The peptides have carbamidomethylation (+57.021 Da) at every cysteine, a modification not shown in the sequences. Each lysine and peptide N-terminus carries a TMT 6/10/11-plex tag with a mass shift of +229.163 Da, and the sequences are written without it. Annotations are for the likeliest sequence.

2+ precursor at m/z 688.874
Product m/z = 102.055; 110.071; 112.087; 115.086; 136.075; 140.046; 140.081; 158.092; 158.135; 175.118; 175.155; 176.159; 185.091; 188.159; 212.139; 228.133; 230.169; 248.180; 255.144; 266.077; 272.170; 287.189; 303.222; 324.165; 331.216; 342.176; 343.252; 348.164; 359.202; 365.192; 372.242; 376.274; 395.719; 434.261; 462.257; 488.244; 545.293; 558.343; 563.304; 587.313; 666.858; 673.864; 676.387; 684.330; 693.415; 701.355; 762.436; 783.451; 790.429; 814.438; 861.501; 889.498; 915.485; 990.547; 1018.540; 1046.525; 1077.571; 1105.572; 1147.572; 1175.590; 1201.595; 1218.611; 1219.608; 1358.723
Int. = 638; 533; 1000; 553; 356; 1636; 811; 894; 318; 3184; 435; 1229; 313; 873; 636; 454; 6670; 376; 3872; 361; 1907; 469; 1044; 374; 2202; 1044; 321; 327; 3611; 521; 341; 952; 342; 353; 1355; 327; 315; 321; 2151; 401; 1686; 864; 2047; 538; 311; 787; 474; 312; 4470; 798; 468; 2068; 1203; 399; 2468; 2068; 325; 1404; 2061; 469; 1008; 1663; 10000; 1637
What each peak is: immonium E (102.055), immonium R-NH3 (112.087), y_1-NH3 (158.092), y_1 (175.118), internal-SP (185.091), internal-LN (228.133), cleaved tag (230.169), y_2-NH3 (255.144), y_2 (272.170), a_1 (303.222), b_1 (331.216), y_3-NH3 (342.176), y_3 (359.202), a_2 (434.261), b_2 (462.257), y_4 (488.244), b_3-H2O (545.293), b_3 (563.304), y_5 (587.313), b_4 (676.387), y_6-NH3 (684.330), y_6 (701.355), a_5 (762.436), b_5 (790.429), y_7 (814.438), a_6 (861.501), b_6 (889.498), y_8 (915.485), a_7 (990.547), b_7 (1018.540), y_9 (1046.525), a_8 (1077.571), b_8 (1105.572)
Plausible peptides:
1. TMTLNVESPR | 99%
Mods: only the fixed ones
Molecular formula: C55[13C]4H102N15[15N]O19S
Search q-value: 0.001
Organism: Nematostella vectensis
Observed mass: 1375.733 Da
Residues the ladder does not order: none

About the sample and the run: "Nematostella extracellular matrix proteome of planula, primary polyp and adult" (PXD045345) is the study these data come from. The sample derives from Nematostella vectensis. Experimental condition: material: decellularized mesoglea (extracellular matrix). Proteins were cut into peptides with trypsin. The data come from Q Exactive.